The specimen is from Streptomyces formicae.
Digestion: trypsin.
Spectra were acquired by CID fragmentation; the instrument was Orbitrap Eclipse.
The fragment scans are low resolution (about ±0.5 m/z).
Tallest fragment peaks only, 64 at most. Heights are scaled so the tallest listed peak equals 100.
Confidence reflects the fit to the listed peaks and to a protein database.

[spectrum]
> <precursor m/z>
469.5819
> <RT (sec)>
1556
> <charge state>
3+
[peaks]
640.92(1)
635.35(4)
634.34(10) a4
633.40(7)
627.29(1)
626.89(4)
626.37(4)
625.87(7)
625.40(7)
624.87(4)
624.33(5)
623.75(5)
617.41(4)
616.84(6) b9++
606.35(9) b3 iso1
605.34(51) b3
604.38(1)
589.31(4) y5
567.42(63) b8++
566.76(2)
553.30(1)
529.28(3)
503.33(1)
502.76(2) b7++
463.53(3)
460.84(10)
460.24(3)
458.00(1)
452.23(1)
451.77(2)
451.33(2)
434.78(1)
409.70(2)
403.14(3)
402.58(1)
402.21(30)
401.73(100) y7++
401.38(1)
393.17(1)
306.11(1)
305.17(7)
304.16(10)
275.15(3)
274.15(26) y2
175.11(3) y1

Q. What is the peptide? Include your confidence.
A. [TMTpro]-GQDGRGEEVR
P(correct): 95%